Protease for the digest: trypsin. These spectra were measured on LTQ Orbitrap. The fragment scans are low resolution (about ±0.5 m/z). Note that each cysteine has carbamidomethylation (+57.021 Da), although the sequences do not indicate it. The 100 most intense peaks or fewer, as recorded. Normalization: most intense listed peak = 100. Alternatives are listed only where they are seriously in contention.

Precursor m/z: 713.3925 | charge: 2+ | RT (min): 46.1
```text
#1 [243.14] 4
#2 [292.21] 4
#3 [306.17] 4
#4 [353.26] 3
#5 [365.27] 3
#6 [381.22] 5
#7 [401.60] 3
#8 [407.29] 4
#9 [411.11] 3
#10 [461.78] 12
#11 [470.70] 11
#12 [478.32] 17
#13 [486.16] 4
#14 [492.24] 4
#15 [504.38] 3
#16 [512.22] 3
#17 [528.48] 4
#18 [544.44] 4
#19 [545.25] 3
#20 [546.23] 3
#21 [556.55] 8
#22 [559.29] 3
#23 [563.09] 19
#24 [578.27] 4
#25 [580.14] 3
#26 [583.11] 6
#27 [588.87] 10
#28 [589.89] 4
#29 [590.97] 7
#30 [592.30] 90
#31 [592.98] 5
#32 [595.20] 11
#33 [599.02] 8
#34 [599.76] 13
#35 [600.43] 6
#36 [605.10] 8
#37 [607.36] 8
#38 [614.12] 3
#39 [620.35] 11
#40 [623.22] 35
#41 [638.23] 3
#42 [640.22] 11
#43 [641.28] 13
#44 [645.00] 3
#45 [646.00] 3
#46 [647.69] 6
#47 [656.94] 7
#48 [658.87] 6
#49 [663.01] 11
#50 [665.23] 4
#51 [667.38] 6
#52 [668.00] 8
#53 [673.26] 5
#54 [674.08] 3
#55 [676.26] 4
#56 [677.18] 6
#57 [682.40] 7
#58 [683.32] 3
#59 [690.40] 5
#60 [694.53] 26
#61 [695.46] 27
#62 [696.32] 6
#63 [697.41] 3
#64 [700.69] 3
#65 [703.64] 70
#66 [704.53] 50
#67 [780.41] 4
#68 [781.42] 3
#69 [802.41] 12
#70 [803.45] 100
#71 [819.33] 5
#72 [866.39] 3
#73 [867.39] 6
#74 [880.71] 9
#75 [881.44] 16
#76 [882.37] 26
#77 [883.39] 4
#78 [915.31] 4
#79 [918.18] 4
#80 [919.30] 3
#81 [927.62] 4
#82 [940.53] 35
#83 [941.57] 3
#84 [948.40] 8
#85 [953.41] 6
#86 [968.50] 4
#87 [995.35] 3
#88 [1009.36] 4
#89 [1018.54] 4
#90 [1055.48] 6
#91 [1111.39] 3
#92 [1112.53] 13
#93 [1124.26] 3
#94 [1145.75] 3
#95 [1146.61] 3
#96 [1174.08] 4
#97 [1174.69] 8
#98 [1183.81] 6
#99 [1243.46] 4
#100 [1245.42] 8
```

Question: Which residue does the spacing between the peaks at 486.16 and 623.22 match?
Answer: The observed gap, 137.06, agrees with the residue mass of histidine (H), 137.06.

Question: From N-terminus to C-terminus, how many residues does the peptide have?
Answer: Residue count: 13.

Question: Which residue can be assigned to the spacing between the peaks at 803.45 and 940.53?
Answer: Observed difference: 137.08. Matching residue: histidine (H). Residue mass: 137.06.

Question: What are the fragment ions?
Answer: 365.27 y3 +LAR(+6), 478.32 y4 +L, 607.36 y5 +E, 803.45 y7 +PV, 940.53 y8 +H, 470.70 y8++, 1055.48 y9 +D, 1112.53 y10 +G, 592.30 y11++ +A, 243.14 b2 +LE, 486.16 b5 +AGD, 623.22 b6 +H, 819.33 b8 +PV, 948.40 b9 +E, 1174.69 b11 +LL, 461.78 y8-H2O++, 595.20 a6, 1146.61 a11, 941.57 y8 M+1

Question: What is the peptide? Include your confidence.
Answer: {"LEAGDHPVELLAR(+6)": 0.99}

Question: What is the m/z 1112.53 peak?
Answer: That peak, m/z 1112.53, is y10: the last 10 residues (GDHPVELLAR), charge 1+.

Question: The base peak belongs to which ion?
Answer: The ion y7 accounts for m/z 803.45: the last 7 residues (PVELLAR), charge 1+.

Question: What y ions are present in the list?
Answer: y3, y4, y5, y7, y8, y9, y10 and y11.

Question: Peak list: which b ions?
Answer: b2, b5, b6, b8, b9 and b11.